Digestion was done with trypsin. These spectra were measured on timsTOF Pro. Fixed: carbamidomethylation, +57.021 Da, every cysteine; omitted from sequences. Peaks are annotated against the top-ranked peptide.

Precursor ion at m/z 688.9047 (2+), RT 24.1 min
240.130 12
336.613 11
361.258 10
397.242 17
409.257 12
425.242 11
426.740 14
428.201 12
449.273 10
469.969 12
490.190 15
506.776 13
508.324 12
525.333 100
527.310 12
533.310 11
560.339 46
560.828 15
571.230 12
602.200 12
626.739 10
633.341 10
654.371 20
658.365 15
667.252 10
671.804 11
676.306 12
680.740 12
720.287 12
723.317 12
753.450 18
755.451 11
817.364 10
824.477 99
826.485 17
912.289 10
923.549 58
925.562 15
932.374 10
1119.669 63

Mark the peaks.
240.13 (b2-H2O), 426.74 (b8++), 525.33 (y5), 560.34 (y11++), 654.37 (y6), 753.45 (y7), 824.48 (y8), 923.55 (y9), 1119.67 (y11)

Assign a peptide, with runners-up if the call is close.
- KEPVVAVEPPLAK: 99%

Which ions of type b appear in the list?
b8.

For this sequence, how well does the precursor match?
m/z calculated: 688.9110. Resulting error: -9.2 ppm.